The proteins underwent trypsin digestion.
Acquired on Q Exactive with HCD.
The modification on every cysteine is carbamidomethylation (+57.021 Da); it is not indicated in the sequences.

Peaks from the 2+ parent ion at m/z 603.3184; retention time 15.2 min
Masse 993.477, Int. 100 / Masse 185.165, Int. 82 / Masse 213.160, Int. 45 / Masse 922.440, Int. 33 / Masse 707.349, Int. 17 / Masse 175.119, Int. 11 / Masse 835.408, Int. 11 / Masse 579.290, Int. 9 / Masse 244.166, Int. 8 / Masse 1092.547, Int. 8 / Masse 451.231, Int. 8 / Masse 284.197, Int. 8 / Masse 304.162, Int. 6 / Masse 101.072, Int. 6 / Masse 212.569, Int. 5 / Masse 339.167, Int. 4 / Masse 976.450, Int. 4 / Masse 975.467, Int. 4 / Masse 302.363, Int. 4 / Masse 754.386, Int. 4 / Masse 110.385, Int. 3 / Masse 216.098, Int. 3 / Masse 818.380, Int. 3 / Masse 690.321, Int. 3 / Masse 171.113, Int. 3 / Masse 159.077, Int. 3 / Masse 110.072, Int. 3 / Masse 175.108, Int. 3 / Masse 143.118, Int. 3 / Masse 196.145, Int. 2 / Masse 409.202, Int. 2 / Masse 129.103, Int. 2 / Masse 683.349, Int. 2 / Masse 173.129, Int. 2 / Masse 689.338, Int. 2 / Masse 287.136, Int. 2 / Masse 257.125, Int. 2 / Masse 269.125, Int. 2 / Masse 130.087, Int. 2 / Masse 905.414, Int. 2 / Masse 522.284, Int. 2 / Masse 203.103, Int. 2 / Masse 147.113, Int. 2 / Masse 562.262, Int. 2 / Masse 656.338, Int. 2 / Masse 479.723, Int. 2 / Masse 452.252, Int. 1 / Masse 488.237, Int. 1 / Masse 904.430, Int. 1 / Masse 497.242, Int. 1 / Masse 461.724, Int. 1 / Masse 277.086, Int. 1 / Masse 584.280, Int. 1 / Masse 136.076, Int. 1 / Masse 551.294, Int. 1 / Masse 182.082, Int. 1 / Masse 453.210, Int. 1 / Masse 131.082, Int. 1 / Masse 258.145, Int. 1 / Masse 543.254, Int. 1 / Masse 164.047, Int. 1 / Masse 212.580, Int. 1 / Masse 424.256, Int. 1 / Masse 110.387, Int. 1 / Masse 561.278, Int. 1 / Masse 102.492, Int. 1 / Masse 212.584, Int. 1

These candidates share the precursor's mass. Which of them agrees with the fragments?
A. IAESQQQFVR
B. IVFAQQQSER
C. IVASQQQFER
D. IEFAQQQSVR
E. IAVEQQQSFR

Selected: C, IVASQQQFER.

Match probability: 0.99
Matched peaks:
101.072 imm(Q)
131.082 internal-AS-CO
143.118 internal-VA-CO
159.077 internal-AS
171.113 internal-VA
175.119 y1
185.165 a2
213.160 b2
216.098 internal-SQ
257.125 internal-QQ
258.145 internal-VAS
284.197 b3
287.136 y2-NH3
304.162 y2
409.202 y6-H2O^2
451.231 y3
453.210 y7-NH3^2
461.724 y7^2
488.237 y8-H2O^2
497.242 y8^2
561.278 y4-H2O
562.262 y4-NH3
579.290 y4
689.338 y5-H2O
690.321 y5-NH3
707.349 y5
818.380 y6-NH3
835.408 y6
904.430 y7-H2O
905.414 y7-NH3
922.440 y7
975.467 y8-H2O
976.450 y8-NH3
993.477 y8
1092.547 y9